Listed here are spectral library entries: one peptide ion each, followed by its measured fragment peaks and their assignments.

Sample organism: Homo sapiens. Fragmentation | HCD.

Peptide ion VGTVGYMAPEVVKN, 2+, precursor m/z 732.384
• 1364.709 <4.1>
• 1206.618 <10.0> (y11+)
• 1107.551 <100.0> (y10+)
• 1090.529 <5.2> (y10-NH3+)
• 1050.531 <25.6> (y9+)
• 997.945 <8.4>
• 997.440 <4.4>
• 965.434 <3.2>
• 961.418 <4.0>
• 905.411 <4.5>
• 887.467 <40.5> (y8+)
• 847.398 <10.2>
• 761.366 <12.5> (b8-H2O+)
• 757.423 <15.2>
• 756.432 <38.5> (y7+)
• 748.331 <12.6>
• 723.361 <3.5>
• 690.326 <8.5> (b7-H2O+)
• 685.389 <62.7> (y6+)
• 680.308 <4.0>
• 662.303 <9.2>
• 559.286 <10.6> (b6-H2O+)
• 553.334 <13.0> (PEVVK internal)
• 528.245 <4.3>
• 523.249 <5.0>
• 522.238 <4.2>
• 496.280 <9.0>
• 460.218 <12.1>
• 459.294 <8.7> (y4+)
• 425.241 <20.4> (PEVV internal)
• 396.222 <7.7> (b5-H2O+)
• 386.241 <3.4>
• 369.215 <3.5>
• 360.224 <16.9> (y3+)
• 357.214 <5.4> (b4+)
• 352.133 <5.1> (GYM internal)
• 339.203 <19.2> (b4-H2O+)
• 329.220 <10.9> (a4+)
• 326.172 <26.5> (PEV internal)
• 320.161 <5.1> (VGY internal)
• 315.167 <3.5> (GTVG internal)
• 311.208 <31.4>
• 297.156 <8.2>
• 285.193 <3.2>
• 261.156 <40.9> (y2+)
• 258.145 <40.9> (b3+)
• 249.160 <9.0>
• 240.134 <61.8> (b3-H2O+)
• 228.171 <13.0> (VK internal)
• 227.103 <14.9> (PE internal)
• 221.091 <3.2> (GY internal)
• 214.118 <4.5>
• 213.123 <3.6>
• 212.140 <10.9>
• 201.124 <15.4> (TV internal)
• 183.113 <3.1> (TV-H2O internal)
• 173.129 <25.8> (TV-CO internal)
• 159.077 <4.9> (GT internal)
• 157.098 <11.3> (b2+)
• 155.118 <4.9>
• 136.076 <18.7> (immonium Y)
• 129.103 <45.3> (a2+)
• 128.107 <9.2>
• 120.081 <3.9>
Confidence: 0.99

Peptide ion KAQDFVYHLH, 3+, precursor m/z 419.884
• 930.455 <14.7> (y7+)
• 775.369 <4.3>
• 689.364 <18.9> (b6+)
• 672.338 <4.4> (b6-NH3+)
• 668.354 <26.5> (y5+)
• 590.295 <71.4> (b5+)
• 573.269 <25.9> (b5-NH3+)
• 572.282 <12.4> (b5-H2O+)
• 569.285 <88.6> (y4+)
• 562.301 <5.2> (a5+)
• 551.273 <5.8> (y4-H2O+)
• 545.273 <11.0>
• 521.248 <12.6> (y8-NH3++)
• 520.752 <6.0> (y8-H2O++)
• 513.282 <6.6> (VYHL internal)
• 498.766 <22.2>
• 498.263 <17.4>
• 495.254 <4.7>
• 484.769 <6.6>
• 475.269 <4.9>
• 443.226 <83.5> (b4+)
• 426.199 <34.3> (b4-NH3+)
• 425.216 <7.1> (b4-H2O+)
• 414.264 <6.3>
• 414.214 <89.4> (precursor-NH3+++)
• 408.182 <3.7>
• 406.221 <48.8> (y3+)
• 400.200 <19.2> (VYH internal)
• 397.220 <16.3>
• 391.162 <13.4> (QDF internal)
• 370.201 <6.7>
• 347.207 <3.7>
• 328.198 <21.8> (b3+)
• 315.132 <6.6> (AQD internal)
• 311.174 <3.5> (b3-NH3+)
• 301.130 <66.1> (YH internal)
• 285.145 <28.2> (y4++)
• 284.103 <6.2>
• 273.137 <6.1> (YH-CO internal)
• 269.161 <72.6> (y2+)
• 264.136 <2.9>
• 263.103 <4.1> (DF internal)
• 251.151 <44.6> (y2-H2O+)
• 246.713 <2.8>
• 244.094 <7.1> (QD internal)
• 223.156 <19.7>
• 219.149 <4.1>
• 203.614 <12.2> (y3++)
• 200.140 <5.4> (b2+)
• 200.104 <14.6> (AQ internal)
• 183.077 <6.9>
• 181.062 <3.0>
• 178.135 <2.7>
• 166.062 <2.8>
• 156.088 <4.1> (b3-NH3++)
• 156.077 <71.0> (y1+)
• 155.118 <2.6>
• 149.024 <15.9>
• 147.113 <3.5>
• 136.076 <61.6> (immonium Y)
• 130.086 <2.7>
• 129.103 <36.4>
• 120.081 <100.0> (immonium F)
• 110.072 <39.7> (immonium H)
Confidence: 0.99